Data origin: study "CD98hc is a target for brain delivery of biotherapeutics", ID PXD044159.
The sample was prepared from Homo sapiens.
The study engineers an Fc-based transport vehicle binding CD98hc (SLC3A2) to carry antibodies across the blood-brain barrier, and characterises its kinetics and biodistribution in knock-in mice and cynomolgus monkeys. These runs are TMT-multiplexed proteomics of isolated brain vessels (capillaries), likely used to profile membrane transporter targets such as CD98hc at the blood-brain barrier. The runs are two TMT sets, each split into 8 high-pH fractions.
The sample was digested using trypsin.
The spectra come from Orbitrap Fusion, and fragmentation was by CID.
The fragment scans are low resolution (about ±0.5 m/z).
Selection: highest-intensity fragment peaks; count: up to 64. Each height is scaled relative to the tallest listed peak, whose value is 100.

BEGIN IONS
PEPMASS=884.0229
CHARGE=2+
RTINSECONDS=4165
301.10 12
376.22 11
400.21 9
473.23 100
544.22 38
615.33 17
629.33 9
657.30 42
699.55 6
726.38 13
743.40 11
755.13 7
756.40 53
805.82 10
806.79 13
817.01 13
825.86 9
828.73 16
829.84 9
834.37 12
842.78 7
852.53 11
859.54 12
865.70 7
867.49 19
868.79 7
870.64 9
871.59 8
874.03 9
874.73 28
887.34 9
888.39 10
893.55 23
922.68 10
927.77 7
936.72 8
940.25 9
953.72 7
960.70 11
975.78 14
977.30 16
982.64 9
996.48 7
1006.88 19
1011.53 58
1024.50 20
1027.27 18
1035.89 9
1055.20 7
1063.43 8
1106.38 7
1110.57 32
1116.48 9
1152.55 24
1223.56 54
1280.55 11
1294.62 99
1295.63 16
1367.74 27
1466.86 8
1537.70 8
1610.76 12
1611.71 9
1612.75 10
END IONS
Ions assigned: 473.23 [y2]; 1294.62 [b11]; 1011.53 [y7]; 1223.56 [y9 or b10]; 756.40 [b6]; 657.30 [b5]; 544.22 [b4 or y3]; 1110.57 [y8]; 1367.74 [y11]; 1152.55 [b9]; 893.55 [b7]; 1024.50 [b8]; 615.33 [y4]; 1295.63 [b11 13C]; 726.38 [y5-NH3]; 301.10 [b1]; 743.40 [y5]; 376.22 [y1]; 1280.55 [y10]; 400.21 [b2]; 629.33 [a5]; 1466.86 [y12]; 996.48 [a8]
Top candidate: (tmt)-AVSGIVHMQAAPK(tmt)
Estimated confidence: 0.99
Molecular formula: C73[13C]8H137N19[15N]2O20S
Calculated monoisotopic mass: 1766.0279 Da
Backbone bonds with an ion: 10 of 12
Protein: 11-beta-hydroxysteroid dehydrogenase 1 (HSD11B1, P28845)
Taxon: Homo sapiens
Neutral mass: 1766.031 Da
Residues the ladder does not order: G4-I5